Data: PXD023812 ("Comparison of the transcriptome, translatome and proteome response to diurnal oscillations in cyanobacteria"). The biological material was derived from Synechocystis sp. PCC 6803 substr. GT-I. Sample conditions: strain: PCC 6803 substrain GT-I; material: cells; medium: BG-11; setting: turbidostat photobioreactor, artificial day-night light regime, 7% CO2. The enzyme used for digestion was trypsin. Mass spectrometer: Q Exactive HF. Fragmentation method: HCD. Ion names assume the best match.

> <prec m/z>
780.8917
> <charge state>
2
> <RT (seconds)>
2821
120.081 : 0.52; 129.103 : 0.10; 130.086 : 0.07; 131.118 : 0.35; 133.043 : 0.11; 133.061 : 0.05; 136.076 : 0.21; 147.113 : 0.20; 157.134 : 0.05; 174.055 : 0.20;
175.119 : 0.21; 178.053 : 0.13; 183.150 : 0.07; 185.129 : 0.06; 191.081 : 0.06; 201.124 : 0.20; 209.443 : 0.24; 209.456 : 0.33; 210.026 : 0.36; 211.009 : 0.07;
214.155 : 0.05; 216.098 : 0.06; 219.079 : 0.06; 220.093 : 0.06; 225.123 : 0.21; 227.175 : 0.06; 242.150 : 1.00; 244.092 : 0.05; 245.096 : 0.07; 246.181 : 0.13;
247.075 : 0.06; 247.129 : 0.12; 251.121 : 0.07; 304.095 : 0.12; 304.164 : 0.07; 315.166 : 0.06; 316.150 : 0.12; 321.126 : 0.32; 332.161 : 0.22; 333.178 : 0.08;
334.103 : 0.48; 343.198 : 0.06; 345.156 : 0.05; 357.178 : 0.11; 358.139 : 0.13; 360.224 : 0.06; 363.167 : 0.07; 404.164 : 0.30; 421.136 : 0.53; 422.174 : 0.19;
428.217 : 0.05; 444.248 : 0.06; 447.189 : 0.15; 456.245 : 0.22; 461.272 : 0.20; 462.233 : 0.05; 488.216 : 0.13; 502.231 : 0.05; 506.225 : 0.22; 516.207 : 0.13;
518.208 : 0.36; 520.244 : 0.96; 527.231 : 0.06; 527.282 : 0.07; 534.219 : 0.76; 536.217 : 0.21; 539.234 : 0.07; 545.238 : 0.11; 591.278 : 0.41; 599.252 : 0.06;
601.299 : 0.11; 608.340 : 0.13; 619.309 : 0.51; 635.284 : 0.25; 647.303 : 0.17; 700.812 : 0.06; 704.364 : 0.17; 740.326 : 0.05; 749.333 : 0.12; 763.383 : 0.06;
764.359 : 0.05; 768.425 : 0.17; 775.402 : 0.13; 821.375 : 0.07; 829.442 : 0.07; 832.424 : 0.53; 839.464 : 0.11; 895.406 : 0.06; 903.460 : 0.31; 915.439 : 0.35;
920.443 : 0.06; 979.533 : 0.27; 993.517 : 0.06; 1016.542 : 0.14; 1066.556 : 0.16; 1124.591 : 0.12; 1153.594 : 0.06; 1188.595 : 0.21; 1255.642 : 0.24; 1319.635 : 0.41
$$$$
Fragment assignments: y1 (147.113), y4 (520.244), y5 (591.278), y6 (704.364), y7 (775.402), y8 (832.424), y9 (903.460), y10 (1016.542), y12 (1188.595), y13 (1319.635), b2 (242.150), b5 (545.238), y1-H2O (129.103), y1-NH3 (130.086), y4-CH4SO (456.245), y4-H2O (502.231), y5-CH4SO (527.282), y8-CH4SO (768.425), y9-CH4SO (839.464), y12-CH4SO (1124.591), y13-CH4SO (1255.642), b2-NH3 (225.123), b5-H2O (527.231), a2 (214.155), int MGD (304.095), int GDLA (357.178)
Ranking:
#1 LQMGDLAGAIAPM[+15.9949]EK: 99%
Modifications: oxidation on M13; Formula: C66H113N17O22S2; Intensity explained: 35%; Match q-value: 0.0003; Protein match: Sll0931 protein (sll0931, P72868); Species: Synechocystis sp.; Order not fixed by the main ion series: L1-Q2, G4-D5, P12-E14